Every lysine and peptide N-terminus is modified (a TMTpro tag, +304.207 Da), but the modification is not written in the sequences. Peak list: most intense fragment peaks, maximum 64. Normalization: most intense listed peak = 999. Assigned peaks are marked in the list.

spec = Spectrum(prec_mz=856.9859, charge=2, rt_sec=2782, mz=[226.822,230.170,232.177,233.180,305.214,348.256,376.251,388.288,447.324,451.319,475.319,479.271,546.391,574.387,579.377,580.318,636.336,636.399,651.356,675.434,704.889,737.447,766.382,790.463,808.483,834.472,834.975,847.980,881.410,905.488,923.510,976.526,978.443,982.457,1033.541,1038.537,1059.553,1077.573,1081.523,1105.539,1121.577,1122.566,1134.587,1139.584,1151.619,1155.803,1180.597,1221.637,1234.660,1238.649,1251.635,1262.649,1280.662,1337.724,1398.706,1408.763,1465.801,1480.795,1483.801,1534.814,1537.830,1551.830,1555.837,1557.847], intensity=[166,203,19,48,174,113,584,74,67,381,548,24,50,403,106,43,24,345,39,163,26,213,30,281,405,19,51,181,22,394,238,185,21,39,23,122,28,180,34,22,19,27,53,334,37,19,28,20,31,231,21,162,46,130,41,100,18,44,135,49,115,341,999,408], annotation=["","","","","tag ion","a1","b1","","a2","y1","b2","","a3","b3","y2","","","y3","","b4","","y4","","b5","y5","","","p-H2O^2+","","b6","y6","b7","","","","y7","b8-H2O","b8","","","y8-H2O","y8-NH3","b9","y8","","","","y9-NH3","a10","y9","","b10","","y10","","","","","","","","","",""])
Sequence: AVVTDDATGQK 99%
Monoisotopic mass: 1711.9602 Da
Backbone bonds with an ion: 10 of 10
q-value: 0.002
Observed mass: 1711.957 Da
Peptide ends: one end was not made by the enzyme

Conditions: Proteins were proteolysed with trypsin. The experiment used Orbitrap Fusion Lumos as its mass spectrometer.